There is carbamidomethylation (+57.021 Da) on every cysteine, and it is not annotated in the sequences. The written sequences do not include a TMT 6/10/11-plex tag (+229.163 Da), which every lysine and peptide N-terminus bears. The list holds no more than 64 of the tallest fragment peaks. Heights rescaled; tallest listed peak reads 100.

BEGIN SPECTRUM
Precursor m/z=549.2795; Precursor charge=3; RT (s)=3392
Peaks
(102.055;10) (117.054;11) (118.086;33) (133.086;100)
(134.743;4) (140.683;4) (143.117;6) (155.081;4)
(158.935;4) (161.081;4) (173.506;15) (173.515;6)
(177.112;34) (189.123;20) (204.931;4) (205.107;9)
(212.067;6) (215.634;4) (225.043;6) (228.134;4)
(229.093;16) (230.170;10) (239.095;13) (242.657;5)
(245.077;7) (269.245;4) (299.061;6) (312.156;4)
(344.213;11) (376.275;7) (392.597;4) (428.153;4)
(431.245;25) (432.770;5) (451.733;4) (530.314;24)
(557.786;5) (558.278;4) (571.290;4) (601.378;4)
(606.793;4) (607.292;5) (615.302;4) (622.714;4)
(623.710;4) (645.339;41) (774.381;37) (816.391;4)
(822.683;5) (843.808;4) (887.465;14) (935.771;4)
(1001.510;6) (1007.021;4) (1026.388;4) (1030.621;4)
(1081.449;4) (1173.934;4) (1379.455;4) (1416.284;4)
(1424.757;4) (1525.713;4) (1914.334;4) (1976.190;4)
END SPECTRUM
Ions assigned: 118.086 = y_1 +V; 189.123 = y_2 +A; 344.213 = b_1 +N; 431.245 = b_2 +S; 530.314 = b_3 +V; 645.339 = b_4 +D; 774.381 = b_5 +E; 887.465 = b_6 +L; 1001.510 = b_7 +N; 102.055 = immonium E; 230.170 = whole tag
Plausible peptides:
1. NSVDELNNNVEAV	99%
PTMs: only the fixed ones | Molecular formula: C65[13C]4H113N18[15N]O27 | Precursor error: +0.5 ppm | Share of listed intensity explained: 36% | Cleavages seen: 9 of 12 | Protein: Fibrinogen beta chain (FGB, P02675) | Position in protein: 125-137 | Precursor neutral mass: 1644.817 Da | Stretches of unproven order: N8-E11

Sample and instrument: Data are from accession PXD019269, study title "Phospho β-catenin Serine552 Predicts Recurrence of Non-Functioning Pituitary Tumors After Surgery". The specimen is from Homo sapiens. Experimental condition: material: pituitary tumour tissue; clinical group: non-functioning pituitary tumour; extract: TiO2 phosphopeptide enrichment; tmt channels: non-invasive/non-recurrent (126), invasive (127, 129), recurrent (130); fraction: bRPLC fraction 4. The protein sample was treated with trypsin for digestion. Instrument and fragmentation method: LTQ Orbitrap, HCD.